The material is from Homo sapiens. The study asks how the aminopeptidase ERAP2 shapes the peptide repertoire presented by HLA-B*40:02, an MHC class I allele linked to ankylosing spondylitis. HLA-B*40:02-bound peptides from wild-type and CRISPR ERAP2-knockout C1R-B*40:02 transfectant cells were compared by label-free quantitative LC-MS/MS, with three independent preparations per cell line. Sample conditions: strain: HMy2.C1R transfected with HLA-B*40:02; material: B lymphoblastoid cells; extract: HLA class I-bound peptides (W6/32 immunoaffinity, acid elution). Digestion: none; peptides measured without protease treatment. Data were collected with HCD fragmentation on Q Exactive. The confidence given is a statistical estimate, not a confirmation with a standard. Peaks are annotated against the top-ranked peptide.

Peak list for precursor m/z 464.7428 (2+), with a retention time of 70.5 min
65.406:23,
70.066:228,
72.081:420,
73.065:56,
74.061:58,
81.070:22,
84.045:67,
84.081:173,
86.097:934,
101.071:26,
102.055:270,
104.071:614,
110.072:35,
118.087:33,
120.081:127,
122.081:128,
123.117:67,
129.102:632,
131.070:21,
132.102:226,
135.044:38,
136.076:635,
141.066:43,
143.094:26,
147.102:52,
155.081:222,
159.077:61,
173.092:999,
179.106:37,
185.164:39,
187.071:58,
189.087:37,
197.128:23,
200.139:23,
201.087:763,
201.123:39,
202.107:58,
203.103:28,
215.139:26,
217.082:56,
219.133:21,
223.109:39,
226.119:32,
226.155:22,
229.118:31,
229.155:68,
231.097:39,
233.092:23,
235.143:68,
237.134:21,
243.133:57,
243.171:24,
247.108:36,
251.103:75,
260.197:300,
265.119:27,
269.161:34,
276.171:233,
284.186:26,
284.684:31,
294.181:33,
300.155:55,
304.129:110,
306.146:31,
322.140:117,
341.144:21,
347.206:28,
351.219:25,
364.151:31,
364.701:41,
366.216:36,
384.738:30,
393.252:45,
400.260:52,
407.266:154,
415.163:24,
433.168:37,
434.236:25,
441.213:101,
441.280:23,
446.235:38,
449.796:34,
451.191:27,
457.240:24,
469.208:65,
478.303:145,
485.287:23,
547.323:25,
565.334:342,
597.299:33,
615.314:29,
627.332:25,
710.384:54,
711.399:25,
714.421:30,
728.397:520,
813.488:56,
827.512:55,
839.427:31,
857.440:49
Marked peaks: 84.045 -> E-H2O immonium, 84.081 -> K-NH3 immonium, 86.097 -> L/I immonium, 102.055 -> E immonium, 120.081 -> F immonium, 132.102 -> y1, 136.076 -> Y immonium, 141.066 -> internal SA-H2O, 159.077 -> internal SA, 173.092 -> a2, 201.087 -> b2, 223.109 -> internal YS-CO, 233.092 -> internal YS-H2O, 243.171 -> y2-NH3, 251.103 -> internal YS, 260.197 -> y2, 276.171 -> internal FK, 304.129 -> internal YSA-H2O, 306.146 -> internal SAF, 322.140 -> internal YSA, 347.206 -> internal AFK, 364.151 -> b3, 364.701 -> y6++, 407.266 -> y3, 433.168 -> b4-H2O, 434.236 -> internal SAFK, 469.208 -> internal YSAF, 478.303 -> y4, 547.323 -> y5-H2O, 565.334 -> y5, 710.384 -> y6-H2O, 728.397 -> y6, 839.427 -> y7-H2O, 857.440 -> y7
Matches:
- AEYSAFKL | 0.99
PTMs: none
Formula: C44H65N9O13
Calculated mass: 927.4702 Da
Precursor error: +0.9 ppm
Cleavages seen: 7 of 7
Source protein: Outer dense fiber protein 2 (ODF2, Q5BJF6)
Taxon: Homo sapiens
Observed mass: 927.471 Da